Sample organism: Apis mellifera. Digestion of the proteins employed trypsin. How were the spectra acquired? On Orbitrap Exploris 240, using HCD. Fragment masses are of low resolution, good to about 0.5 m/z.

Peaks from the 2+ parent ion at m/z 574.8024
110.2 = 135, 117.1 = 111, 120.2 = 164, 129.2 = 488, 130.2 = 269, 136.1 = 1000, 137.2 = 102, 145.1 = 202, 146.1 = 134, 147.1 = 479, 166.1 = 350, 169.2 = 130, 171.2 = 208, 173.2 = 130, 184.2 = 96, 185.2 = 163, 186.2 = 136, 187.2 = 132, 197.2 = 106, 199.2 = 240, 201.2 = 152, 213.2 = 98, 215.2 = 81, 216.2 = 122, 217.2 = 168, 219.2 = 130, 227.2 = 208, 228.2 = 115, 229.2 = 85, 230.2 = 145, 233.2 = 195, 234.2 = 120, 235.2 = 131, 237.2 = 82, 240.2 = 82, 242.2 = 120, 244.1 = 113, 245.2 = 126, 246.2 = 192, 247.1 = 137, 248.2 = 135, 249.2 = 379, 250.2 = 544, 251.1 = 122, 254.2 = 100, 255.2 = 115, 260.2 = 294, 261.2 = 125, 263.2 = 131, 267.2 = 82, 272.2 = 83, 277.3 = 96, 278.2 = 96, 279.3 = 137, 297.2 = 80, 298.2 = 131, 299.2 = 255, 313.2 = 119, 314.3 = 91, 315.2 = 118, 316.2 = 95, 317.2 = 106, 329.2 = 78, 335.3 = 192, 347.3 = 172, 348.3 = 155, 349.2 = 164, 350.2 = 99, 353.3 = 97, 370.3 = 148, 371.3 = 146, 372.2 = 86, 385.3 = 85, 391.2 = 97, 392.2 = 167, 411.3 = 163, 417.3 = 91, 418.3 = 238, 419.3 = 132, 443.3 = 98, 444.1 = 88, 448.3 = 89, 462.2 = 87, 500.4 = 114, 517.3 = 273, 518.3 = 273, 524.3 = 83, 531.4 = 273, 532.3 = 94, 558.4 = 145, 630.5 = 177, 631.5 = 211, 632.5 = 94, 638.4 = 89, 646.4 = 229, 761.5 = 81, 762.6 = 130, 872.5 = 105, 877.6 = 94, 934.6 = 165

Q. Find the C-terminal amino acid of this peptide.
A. K (lysine).

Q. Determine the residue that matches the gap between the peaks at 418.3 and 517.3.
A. The match is valine (V): gap 99.0, residue mass 99.1.

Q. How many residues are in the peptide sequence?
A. Residues: 12.

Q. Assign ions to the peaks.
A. 147.1 (y1 +K); 246.2 (y2 +V); 347.3 (y3 +T); 418.3 (y4 +A); 517.3 (y5 +V); 630.5 (y6 +I); 761.5 (y7 +M); 216.2 (b3 +AGS); 329.2 (y3-H2O); 500.4 (y5-NH3); 255.2 (b4-H2O); 245.2 (a4); 129.2 (b2 or y1-H2O)

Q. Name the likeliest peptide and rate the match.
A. AGSGDMIVATVK
Reliability: 0.99